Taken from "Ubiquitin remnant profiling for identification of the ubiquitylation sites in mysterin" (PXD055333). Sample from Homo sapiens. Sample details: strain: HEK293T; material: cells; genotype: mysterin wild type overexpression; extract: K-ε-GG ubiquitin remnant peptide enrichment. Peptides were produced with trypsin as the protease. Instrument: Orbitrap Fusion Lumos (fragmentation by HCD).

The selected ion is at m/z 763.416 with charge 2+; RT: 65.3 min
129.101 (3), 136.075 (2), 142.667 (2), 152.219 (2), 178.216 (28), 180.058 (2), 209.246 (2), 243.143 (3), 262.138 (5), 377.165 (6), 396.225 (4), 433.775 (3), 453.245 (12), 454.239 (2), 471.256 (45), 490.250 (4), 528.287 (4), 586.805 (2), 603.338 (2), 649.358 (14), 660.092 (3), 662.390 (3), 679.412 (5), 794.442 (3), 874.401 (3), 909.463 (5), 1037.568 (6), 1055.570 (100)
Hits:
1. DLK[GG]PQNLLIDDK (0.99)
Theoretical neutral mass: 1524.8148 Da | Intensity explained: 75% | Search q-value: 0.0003 | Source protein: Cyclin-dependent kinase 1 (CDK1, P06493) | Location: 128-139 | Taxon: Homo sapiens | Observed mass: 1524.817 Da
Matched peaks: y(2) at 262.138, y(3) at 377.165, y(4) at 490.250, y(5) at 603.338, y(9) at 1055.570, y(9)++ at 528.287, y(10)++ at 649.358, b(3) at 471.256, y(1)-H2O at 129.101, y(9)-H2O at 1037.568, b(3)-H2O at 453.245, int. PQNLLI at 679.412